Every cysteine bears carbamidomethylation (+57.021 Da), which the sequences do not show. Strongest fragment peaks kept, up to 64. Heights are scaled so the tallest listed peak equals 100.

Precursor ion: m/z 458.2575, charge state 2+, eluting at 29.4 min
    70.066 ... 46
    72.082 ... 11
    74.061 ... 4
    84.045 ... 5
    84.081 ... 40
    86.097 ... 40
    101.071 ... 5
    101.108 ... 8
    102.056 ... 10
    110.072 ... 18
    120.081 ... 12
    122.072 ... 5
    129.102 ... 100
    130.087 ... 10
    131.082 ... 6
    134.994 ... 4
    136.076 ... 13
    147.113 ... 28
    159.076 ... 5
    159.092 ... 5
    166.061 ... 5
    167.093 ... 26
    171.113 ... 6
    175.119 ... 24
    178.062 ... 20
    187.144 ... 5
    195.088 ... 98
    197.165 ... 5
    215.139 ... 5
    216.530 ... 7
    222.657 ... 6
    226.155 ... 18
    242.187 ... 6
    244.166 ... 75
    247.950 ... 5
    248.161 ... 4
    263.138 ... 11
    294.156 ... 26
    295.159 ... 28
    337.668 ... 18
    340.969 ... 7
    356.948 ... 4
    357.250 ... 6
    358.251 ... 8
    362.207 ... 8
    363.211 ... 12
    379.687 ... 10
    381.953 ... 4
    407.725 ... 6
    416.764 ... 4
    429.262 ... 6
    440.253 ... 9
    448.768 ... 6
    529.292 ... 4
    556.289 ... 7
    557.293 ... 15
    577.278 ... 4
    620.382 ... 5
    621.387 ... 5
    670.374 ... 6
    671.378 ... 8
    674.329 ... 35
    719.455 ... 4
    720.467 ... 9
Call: KLPELCR
Confidence in the match: 85%
Competing matches: nothing close
PTMs: only the fixed ones | Elemental formula: C39H70N12O11S | Precursor error: -0.4 ppm | Matched intensity: 24% | Bond coverage: 3 of 6 | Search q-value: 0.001 | Protein match: ER membrane protein complex subunit 2 (Esi_0024_0075, D8LJ58) | Location: 5-11 | Observed mass: 914.500 Da | Order not fixed by the main ion series: K1-L2, E4-C6
Assigned peaks:
    70.066 ... 46 = immonium P
    72.082 ... 11 = ?
    74.061 ... 4 = ?
    84.045 ... 5 = immonium E-H2O
    84.081 ... 40 = immonium K-NH3
    86.097 ... 40 = immonium L/I
    101.071 ... 5 = ?
    101.108 ... 8 = a1
    102.056 ... 10 = immonium E
    110.072 ... 18 = ?
    120.081 ... 12 = ?
    122.072 ... 5 = ?
    129.102 ... 100 = ?
    130.087 ... 10 = ?
    131.082 ... 6 = ?
    134.994 ... 4 = ?
    136.076 ... 13 = ?
    147.113 ... 28 = ?
    159.076 ... 5 = ?
    159.092 ... 5 = ?
    166.061 ... 5 = ?
    167.093 ... 26 = ?
    171.113 ... 6 = ?
    175.119 ... 24 = y1
    178.062 ... 20 = ?
    187.144 ... 5 = ?
    195.088 ... 98 = ?
    197.165 ... 5 = ?
    215.139 ... 5 = ?
    216.530 ... 7 = ?
    222.657 ... 6 = ?
    226.155 ... 18 = ?
    242.187 ... 6 = b2
    244.166 ... 75 = ?
    247.950 ... 5 = ?
    248.161 ... 4 = ?
    263.138 ... 11 = ?
    294.156 ... 26 = ?
    295.159 ... 28 = ?
    337.668 ... 18 = y5^2+
    340.969 ... 7 = ?
    356.948 ... 4 = ?
    357.250 ... 6 = ?
    358.251 ... 8 = ?
    362.207 ... 8 = ?
    363.211 ... 12 = ?
    379.687 ... 10 = ?
    381.953 ... 4 = ?
    407.725 ... 6 = ?
    416.764 ... 4 = ?
    429.262 ... 6 = ?
    440.253 ... 9 = ?
    448.768 ... 6 = ?
    529.292 ... 4 = ?
    556.289 ... 7 = ?
    557.293 ... 15 = ?
    577.278 ... 4 = y4
    620.382 ... 5 = ?
    621.387 ... 5 = ?
    670.374 ... 6 = ?
    671.378 ... 8 = ?
    674.329 ... 35 = y5
    719.455 ... 4 = ?
    720.467 ... 9 = ?

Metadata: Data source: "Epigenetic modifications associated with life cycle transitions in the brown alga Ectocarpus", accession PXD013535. Sample source (organism): Ectocarpus siliculosus. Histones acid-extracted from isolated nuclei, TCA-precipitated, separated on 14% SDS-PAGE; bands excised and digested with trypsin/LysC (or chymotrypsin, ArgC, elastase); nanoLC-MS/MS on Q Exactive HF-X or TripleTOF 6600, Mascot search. Protease for the digest: trypsin. The peptide ions were fragmented by HCD; the mass spectrometer was Q Exactive HF-X.